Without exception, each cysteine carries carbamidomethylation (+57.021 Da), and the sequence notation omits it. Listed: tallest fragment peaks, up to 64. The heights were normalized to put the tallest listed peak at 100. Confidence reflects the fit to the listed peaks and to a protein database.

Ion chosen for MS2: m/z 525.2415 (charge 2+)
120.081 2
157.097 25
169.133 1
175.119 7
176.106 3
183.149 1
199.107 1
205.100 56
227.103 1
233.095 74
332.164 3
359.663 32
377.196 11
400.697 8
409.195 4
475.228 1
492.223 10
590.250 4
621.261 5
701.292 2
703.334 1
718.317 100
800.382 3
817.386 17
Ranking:
  TMVPEDAMR	99%
Mods: none | Chemical formula: C42H72N12O15S2 | Cleavages seen: 6 of 8 | Neutral mass: 1048.468 Da | Order taken from the database: T1-M2, A7-M8
Fragment annotation:
mz,ion
175.119,y1
199.107,PE-CO internal
205.100,a2
227.103,PE internal
233.095,b2
332.164,b3
359.663,y6²⁺
377.196,y3
409.195,y7²⁺
492.223,y4
621.261,y5
701.292,y6-NH3
718.317,y6
817.386,y7

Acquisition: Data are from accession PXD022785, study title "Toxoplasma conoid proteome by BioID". The sample was sourced from Toxoplasma gondii RH. The sample: strain: RH Δku80 TATi; material: tachyzoites; treatment: biotin; dose: 150 µM; time: 24 h; medium: ED1 medium in human foreskin fibroblasts; extract: streptavidin pulldown. Digestion protease: trypsin. The instrument was Q Exactive.